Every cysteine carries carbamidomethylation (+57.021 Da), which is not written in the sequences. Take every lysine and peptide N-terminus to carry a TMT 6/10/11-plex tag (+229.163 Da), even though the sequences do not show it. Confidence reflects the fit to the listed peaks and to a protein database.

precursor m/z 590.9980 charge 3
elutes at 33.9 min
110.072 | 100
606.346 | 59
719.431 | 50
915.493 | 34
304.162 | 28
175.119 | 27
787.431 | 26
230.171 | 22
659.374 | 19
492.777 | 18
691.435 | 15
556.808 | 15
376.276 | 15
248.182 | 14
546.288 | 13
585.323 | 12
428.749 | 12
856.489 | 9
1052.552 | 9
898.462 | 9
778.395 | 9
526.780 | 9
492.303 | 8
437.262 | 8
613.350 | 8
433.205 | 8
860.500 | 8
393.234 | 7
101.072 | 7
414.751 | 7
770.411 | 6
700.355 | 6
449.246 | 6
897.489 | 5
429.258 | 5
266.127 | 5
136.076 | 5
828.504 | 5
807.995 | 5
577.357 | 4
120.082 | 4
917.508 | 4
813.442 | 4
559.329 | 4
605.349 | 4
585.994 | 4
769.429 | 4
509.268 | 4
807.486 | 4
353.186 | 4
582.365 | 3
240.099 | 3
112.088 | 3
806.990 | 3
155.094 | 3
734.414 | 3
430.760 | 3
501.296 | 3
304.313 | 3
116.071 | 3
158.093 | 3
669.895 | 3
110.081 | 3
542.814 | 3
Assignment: YVNIHQQLLEER - near certain
PTMs: only the fixed ones; Molecular formula: C76[13C]4H128N21[15N]O23; Error: +5.3 ppm; Explained intensity: 79%; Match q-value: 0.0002; Neutral mass: 1769.972 Da; Residues the ladder does not order: none
Matched peaks:
110.072 | 100 immonium H
606.346 | 59 b3
719.431 | 50 b4
915.493 | 34 y7
304.162 | 28 y2
175.119 | 27 y1
787.431 | 26 y6
230.171 | 22 cleaved tag
659.374 | 19 y5
492.777 | 18 b6++
691.435 | 15 a4
556.808 | 15 b7++
376.276 | 15 unknown
248.182 | 14 unknown
546.288 | 13 y4
585.323 | 12 prec-NH3+++
428.749 | 12 b5++
856.489 | 9 b5
1052.552 | 9 y8
898.462 | 9 y7-NH3
778.395 | 9 unknown
526.780 | 9 y8++
492.303 | 8 b2
437.262 | 8 unknown
613.350 | 8 b8++
433.205 | 8 y3
860.500 | 8 unknown
393.234 | 7 b1
101.072 | 7 immonium Q
414.751 | 7 unknown
770.411 | 6 y6-NH3
700.355 | 6 unknown
449.246 | 6 y7-H2O++
897.489 | 5 y7-H2O
429.258 | 5 unknown
266.127 | 5 internal HQ
136.076 | 5 immonium Y
828.504 | 5 unknown
807.995 | 5 unknown
577.357 | 4 unknown
120.082 | 4 unknown
917.508 | 4 unknown
813.442 | 4 unknown
559.329 | 4 unknown
605.349 | 4 unknown
585.994 | 4 unknown
769.429 | 4 y6-H2O
509.268 | 4 unknown
807.486 | 4 unknown
353.186 | 4 unknown
582.365 | 3 unknown
240.099 | 3 unknown
112.088 | 3 immonium R-NH3
806.990 | 3 unknown
155.094 | 3 unknown
734.414 | 3 b10++
430.760 | 3 unknown
501.296 | 3 unknown
304.313 | 3 unknown
116.071 | 3 unknown
158.093 | 3 y1-NH3
669.895 | 3 b9++
110.081 | 3 unknown
542.814 | 3 unknown

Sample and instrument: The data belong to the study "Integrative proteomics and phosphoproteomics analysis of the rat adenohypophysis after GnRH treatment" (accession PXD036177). The specimen is from Rattus norvegicus. Sample conditions: material: adenohypophysis; multiplexed conditions: negative control and GnRH (gonadorelin) treated. Digestion of the proteins employed trypsin. Tandem mass spectra were obtained on Q Exactive HF by means of HCD fragmentation.